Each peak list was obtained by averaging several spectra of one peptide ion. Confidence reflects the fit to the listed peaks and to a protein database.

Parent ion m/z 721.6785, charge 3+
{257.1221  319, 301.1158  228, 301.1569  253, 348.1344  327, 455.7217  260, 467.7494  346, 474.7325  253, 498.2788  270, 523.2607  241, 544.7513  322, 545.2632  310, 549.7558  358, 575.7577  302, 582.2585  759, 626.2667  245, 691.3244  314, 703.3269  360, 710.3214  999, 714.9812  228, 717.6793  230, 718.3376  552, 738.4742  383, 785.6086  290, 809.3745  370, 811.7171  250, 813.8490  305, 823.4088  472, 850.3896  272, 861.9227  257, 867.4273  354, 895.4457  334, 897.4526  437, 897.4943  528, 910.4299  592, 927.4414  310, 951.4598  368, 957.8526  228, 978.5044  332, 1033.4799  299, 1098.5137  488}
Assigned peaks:
  582.2585 y4+
  710.3214 y5+ +Q
  823.4088 y6+ +I
  910.4299 y7+ +S
  455.7217 y7++
  1098.5137 y9+ +ST
  549.7558 y9++
  951.4598 b10+
  626.2667 y11-H2O++
Candidates:
#1 GLSMASTFVGNSTSIQEMFR: highly likely
Modified residues: none | Chemical formula: C92H147N25O31S2 | Backbone bonds with an ion: 6 of 19 | Residues whose order the peaks leave open: G1-G10, S12-T13, E17-R20

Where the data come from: Taxon: Zea mays. Note that fragmentation was by CID.